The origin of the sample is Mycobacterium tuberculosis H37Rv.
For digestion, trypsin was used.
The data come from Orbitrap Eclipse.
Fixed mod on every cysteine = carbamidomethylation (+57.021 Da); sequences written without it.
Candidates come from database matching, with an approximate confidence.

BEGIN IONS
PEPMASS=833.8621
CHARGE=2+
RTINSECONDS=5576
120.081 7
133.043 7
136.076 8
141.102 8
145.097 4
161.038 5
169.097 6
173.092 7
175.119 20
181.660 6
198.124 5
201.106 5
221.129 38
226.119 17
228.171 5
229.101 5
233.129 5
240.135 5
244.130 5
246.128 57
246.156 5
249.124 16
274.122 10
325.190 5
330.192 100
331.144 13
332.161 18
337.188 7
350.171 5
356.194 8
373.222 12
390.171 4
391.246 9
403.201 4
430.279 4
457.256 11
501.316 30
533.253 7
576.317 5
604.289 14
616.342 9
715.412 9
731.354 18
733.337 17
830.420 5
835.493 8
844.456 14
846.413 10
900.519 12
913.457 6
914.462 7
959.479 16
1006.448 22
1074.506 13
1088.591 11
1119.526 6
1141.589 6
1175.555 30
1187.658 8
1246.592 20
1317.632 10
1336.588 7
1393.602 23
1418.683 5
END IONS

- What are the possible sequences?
  CIGCGLCIEACPTR
How sure: secure

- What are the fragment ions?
    133.043 a1
  175.119 y1
  246.128 a2
  274.122 b2
  331.144 b3
  356.194 y3-17
  373.222 y3
  533.253 y4
  604.289 y5
  733.337 y6
  846.413 y7
  1006.448 y8
  1119.526 y9
  1336.588 y11
  1393.602 y12

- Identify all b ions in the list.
  b2 and b3.

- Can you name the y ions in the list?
  y1, y3, y4, y5, y6, y7, y8, y9, y11 and y12.